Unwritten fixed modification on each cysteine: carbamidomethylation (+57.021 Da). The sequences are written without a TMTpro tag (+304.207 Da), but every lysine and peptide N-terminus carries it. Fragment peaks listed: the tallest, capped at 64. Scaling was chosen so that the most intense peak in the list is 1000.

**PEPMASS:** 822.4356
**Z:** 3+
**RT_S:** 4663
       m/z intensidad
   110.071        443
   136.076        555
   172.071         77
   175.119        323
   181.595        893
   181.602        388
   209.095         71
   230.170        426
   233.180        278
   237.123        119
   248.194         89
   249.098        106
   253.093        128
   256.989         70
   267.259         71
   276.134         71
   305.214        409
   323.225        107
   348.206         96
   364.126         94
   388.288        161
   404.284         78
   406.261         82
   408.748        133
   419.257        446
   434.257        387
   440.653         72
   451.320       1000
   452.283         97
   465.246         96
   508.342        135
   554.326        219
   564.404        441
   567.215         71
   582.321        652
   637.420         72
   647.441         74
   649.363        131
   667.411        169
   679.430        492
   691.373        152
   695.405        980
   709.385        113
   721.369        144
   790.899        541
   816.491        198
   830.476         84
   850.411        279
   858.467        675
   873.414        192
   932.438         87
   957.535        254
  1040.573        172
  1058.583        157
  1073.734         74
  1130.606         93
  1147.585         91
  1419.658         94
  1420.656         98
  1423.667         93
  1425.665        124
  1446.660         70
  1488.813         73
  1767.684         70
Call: NYLYVTYNGQEHDIK [0.99]
PTMs: only the fixed ones; Molecular formula: C100[13C]14H171N23[15N]4O33; Precursor mass error: -1.4 ppm; Taxon: Mus musculus; Cleavage: one end was not made by the enzyme
Peak annotations: y1 (451.320); y2 (564.404); y3 (679.430); y4 (816.491); y4++ (408.748); y7 (1130.606); b1 (419.257); b2 (582.321); b3 (695.405); b4 (858.467); b5 (957.535); b6 (1058.583); b6-H2O (1040.573); a2 (554.326); a3 (667.411); a4 (830.476); NG internal (172.071); HD internal (253.093); H immonium (110.071); Y immonium (136.076); cleaved tag (305.214)

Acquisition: This sample is of Mus musculus origin. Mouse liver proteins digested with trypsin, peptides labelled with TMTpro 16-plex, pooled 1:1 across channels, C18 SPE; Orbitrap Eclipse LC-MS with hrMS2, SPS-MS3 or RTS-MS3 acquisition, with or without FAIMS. Recorded for this sample: material: liver; mixed channels: liver from 8 mouse strains (129S1/SvImJ, A/J, C57BL/6J, CAST/EiJ, NOD/ShiLtJ, NZO/HlLtJ, PWK/PhJ, WSB/EiJ). The proteins were cleaved with trypsin. The instrument in this experiment was Orbitrap Eclipse; ions were fragmented by HCD.